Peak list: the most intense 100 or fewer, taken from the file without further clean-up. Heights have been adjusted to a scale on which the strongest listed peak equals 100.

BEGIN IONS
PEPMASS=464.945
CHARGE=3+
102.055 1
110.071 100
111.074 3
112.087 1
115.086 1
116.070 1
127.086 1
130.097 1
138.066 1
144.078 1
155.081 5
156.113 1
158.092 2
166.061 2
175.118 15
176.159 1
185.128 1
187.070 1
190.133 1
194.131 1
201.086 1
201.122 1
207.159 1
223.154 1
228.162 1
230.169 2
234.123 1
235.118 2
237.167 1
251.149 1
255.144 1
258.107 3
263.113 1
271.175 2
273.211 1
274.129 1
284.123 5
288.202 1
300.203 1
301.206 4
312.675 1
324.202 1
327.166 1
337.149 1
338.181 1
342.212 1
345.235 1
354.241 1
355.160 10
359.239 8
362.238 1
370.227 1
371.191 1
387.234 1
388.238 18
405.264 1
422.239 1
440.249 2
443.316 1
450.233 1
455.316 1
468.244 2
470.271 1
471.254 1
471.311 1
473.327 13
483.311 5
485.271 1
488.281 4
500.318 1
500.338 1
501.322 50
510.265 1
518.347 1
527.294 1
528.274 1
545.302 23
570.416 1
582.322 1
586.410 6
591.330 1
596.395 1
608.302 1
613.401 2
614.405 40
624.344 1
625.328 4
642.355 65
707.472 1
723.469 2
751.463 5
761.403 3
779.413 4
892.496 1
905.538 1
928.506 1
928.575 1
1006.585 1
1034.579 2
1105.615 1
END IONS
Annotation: 175.12 = y1 +R; 288.20 = y2 +I; 359.24 = y3 +A; 488.28 = y4 +E; 545.30 = y5 +G; 642.36 = y6 +P; 779.41 = y7 +H; 892.50 = y8 +I; 301.21 = b1 +[+229.1629]-A; 388.24 = b2 +S; 501.32 = b3 +I; 614.41 = b4 +I; 751.46 = b5 +H; 905.54 = b7 +PG; 1034.58 = b8 +E; 1105.62 = b9 +A; 158.09 = y1-NH3; 271.18 = y2-NH3; 342.21 = y3-NH3; 470.27 = y4-H2O; 471.25 = y4-NH3; 527.29 = y5-H2O; 528.27 = y5-NH3; 624.34 = y6-H2O; 625.33 = y6-NH3; 312.68 = y6-H2O++; 761.40 = y7-H2O; 370.23 = b2-H2O; 483.31 = b3-H2O; 596.40 = b4-H2O; 273.21 = a1; 473.33 = a3; 586.41 = a4; 723.47 = a5; 1006.59 = a8; 127.09 = internal PG-CO; 155.08 = internal PG; 185.13 = internal AI; 187.07 = internal GE; 201.09 = internal EA; 201.12 = internal SI; 223.15 = internal IH-CO; 235.12 = internal HP; 251.15 = internal IH; 258.11 = internal GEA; 284.12 = internal PGE; 355.16 = internal PGEA; 371.19 = internal GEAI; 468.24 = internal PGEAI; 102.06 = imm(E); 110.07 = imm(H); 112.09 = imm(R-NH3); 230.17 = whole tag; 111.07 = imm(H) isotope
Best hit: [+229.1629]-ASIIHPGEAIR, probability 0.99
Theoretical neutral mass: 1391.8088 Da
Matched intensity: 93%
Bonds covered: 10 of 10
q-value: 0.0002
Measured neutral mass: 1391.813 Da

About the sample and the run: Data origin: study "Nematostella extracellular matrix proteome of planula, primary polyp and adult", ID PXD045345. Source organism: Nematostella vectensis. Experimental condition: material: decellularized mesoglea (extracellular matrix). Cleaved with trypsin. Instrument for these spectra: Q Exactive.